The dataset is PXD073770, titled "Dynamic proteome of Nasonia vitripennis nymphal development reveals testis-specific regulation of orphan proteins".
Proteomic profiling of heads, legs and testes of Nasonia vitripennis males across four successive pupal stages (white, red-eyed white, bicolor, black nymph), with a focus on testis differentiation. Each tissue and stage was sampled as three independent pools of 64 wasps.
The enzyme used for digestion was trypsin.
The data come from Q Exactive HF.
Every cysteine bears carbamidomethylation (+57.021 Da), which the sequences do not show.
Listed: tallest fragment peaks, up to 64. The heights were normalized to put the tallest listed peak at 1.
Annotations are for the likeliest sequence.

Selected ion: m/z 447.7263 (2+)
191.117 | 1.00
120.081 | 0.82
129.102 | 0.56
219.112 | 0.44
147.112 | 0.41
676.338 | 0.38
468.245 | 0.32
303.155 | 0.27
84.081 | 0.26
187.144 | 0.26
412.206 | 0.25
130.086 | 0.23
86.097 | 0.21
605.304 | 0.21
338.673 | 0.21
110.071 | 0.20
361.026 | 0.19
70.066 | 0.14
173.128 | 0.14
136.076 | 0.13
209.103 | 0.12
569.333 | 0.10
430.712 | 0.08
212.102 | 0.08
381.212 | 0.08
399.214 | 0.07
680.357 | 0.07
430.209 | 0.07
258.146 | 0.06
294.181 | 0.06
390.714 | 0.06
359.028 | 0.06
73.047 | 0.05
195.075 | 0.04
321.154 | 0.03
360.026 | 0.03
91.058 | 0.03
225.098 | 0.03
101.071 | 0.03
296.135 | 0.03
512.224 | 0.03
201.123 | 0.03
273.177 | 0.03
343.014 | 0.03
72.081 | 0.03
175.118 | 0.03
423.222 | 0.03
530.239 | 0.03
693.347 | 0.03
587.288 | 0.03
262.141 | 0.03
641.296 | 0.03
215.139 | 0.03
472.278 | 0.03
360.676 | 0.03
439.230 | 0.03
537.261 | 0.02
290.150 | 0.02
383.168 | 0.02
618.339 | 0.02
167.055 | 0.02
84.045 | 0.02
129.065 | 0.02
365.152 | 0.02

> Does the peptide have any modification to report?
No modification to report.

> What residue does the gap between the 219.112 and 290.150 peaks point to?
It works out to 71.038, which fits alanine (A) (residue mass 71.037).

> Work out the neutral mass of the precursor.
(m/z − 1.00728) × 2 = 893.438 Da.

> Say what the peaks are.
- a2, 191.117
- immonium F, 120.081
- y1-H2O, 129.102
- b2, 219.112
- y1, 147.112
- y6, 676.338
- y4, 468.245
- y5 2+, 303.155
- immonium K-NH3, 84.081
- y7 2+, 412.206
- y1-NH3, 130.086
- y5, 605.304
- y6 2+, 338.673
- immonium H, 110.071
- int AH, 209.103
- y3, 381.212
- y2, 294.181
- int HS, 225.098
- int AHS, 296.135
- y5-H2O, 587.288
- b3, 290.150
- int AHSS, 383.168

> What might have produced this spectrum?
AFAHSSFK
How sure: almost certain